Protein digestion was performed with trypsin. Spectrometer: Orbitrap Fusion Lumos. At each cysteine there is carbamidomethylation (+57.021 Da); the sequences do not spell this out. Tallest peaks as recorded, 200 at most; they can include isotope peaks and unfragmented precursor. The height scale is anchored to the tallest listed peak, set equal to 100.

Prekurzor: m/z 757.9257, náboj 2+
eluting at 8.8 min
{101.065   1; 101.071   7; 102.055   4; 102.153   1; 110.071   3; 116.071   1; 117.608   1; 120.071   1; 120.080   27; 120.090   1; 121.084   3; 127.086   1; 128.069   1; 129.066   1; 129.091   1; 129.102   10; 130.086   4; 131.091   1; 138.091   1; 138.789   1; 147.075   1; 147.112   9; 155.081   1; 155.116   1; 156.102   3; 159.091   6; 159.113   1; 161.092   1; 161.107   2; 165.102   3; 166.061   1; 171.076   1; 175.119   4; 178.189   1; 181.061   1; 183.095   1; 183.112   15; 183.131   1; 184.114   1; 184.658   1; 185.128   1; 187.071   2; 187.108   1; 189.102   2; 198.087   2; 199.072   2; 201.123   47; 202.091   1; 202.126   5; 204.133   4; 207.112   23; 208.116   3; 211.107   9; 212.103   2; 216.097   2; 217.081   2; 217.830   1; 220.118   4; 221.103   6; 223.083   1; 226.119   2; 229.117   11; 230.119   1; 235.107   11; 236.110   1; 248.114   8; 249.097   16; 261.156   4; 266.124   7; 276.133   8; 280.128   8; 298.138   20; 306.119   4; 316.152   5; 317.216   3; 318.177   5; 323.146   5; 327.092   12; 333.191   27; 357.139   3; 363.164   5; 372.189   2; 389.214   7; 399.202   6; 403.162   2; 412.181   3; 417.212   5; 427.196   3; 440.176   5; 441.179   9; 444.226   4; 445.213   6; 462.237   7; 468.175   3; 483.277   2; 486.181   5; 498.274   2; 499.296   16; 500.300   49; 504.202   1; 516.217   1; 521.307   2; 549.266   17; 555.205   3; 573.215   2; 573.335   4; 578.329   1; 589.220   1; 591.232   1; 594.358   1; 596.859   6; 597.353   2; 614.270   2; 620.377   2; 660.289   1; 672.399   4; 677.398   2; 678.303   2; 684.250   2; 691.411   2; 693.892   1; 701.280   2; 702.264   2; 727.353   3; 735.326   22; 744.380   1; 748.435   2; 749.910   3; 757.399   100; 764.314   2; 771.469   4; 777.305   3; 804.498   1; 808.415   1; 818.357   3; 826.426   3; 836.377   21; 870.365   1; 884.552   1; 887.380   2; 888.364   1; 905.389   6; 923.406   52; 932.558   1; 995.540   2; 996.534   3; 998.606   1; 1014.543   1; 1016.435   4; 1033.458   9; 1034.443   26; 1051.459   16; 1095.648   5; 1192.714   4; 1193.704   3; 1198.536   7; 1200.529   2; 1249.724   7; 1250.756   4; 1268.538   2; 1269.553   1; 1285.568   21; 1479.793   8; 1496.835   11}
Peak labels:
mz,ion
147.112,y1
261.156,y2
318.177,y3
389.214,y4
573.335,y6
672.399,y7
771.469,y8
884.552,y9
998.606,y10
1095.648,y11
1192.714,y12
596.859,y12^2
1249.724,y13
693.892,y14^2
266.124,b2
323.146,b3
744.380,b7
129.102,y1-H2O
130.086,y1-NH3
372.189,y4-NH3
248.114,b2-H2O
249.097,b2-NH3
306.119,b3-NH3
614.270,b6-NH3
727.353,b7-NH3
826.426,b8-NH3
995.540,b10-H2O
996.534,b10-NH3
498.274,b10-H2O^2
101.071,a1
110.071,immonium H
131.091,y1-NH3 M+1
What it could be:
1. QHGPPNIVVAIAGNK (very high)
Modifications: none
Formula: C67H111N21O19
Monoisotopic mass: 1513.8365 Da
Mass error: +0.2 ppm
Explained intensity: 15%
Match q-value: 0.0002
Residues whose order the peaks leave open: A10-I11